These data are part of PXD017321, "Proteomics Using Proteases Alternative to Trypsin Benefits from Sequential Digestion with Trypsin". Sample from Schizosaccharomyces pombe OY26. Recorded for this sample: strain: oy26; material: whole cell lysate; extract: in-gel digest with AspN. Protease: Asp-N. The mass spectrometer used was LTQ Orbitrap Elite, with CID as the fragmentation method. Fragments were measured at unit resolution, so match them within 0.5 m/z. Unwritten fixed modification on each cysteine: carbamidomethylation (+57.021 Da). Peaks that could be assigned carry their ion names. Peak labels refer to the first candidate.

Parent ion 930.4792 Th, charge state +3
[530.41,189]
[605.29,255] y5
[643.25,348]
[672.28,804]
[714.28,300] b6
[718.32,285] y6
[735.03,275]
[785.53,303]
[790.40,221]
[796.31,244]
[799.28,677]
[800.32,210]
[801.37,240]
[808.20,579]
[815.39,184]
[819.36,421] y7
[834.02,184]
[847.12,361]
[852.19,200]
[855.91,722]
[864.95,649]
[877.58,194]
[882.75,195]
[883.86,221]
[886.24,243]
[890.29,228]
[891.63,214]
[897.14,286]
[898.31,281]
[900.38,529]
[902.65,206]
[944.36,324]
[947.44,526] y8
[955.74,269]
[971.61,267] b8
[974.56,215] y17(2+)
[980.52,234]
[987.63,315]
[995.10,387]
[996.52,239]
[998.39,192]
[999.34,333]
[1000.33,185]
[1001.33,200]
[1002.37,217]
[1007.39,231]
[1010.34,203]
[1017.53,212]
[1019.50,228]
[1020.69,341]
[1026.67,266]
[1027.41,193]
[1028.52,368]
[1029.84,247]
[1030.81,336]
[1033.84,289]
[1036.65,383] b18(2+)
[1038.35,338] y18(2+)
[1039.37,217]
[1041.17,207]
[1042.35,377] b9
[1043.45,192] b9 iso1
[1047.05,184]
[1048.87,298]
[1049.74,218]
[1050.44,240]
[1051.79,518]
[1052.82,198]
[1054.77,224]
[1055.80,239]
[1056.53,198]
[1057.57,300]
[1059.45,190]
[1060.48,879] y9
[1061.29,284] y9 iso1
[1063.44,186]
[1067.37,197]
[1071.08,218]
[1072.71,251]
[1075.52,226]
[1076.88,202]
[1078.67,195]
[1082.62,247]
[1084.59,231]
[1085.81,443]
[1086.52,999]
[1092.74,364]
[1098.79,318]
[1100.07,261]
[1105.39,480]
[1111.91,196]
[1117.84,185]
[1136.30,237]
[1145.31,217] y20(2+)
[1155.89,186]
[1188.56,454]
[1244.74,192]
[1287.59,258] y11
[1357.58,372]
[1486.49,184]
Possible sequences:
1. (+42.01)-SLEENVKEAKNAFNILQTLSVEDR	99%
Mods: acetylation on the N-terminus | Chemical formula: C120H197N33O43 | Calculated mass: 2788.4243 Da | Precursor mass error: -3.1 ppm | Intensity explained: 17% | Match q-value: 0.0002 | Observed mass: 2788.416 Da | Order not fixed by the main ion series: S1-E4, N5-V6, K10-F13, N14-I15, S20-R24